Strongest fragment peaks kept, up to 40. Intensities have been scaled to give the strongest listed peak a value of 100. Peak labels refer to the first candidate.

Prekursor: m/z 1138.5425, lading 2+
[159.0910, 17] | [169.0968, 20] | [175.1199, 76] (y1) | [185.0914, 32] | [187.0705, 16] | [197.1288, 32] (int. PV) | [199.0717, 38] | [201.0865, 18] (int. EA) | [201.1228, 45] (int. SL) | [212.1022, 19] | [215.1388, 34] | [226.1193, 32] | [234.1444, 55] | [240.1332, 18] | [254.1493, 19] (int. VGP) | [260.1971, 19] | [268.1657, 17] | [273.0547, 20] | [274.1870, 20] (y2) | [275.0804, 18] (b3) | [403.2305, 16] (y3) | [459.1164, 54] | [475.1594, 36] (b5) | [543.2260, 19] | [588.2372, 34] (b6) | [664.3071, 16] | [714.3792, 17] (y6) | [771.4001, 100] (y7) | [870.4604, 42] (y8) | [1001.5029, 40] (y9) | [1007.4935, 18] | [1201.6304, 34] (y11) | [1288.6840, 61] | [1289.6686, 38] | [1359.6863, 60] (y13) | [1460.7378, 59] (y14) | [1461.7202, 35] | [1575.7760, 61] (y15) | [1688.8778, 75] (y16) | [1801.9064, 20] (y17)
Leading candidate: GGC(cam)EAILDTGTSLMVGPVDEVR
Reliability: 99%
Elemental formula: C94H158N26O35S2; Precursor error: -5.3 ppm; Explained intensity: 59%; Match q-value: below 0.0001

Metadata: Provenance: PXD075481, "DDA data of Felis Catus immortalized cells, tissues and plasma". The sample was taken from Felis catus. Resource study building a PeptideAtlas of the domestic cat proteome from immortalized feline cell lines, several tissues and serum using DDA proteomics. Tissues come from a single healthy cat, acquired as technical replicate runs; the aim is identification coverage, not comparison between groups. Sample details: material: brain tissue; health: healthy. Digestion protease: trypsin. Which instrument and fragmentation? Q Exactive HF and HCD.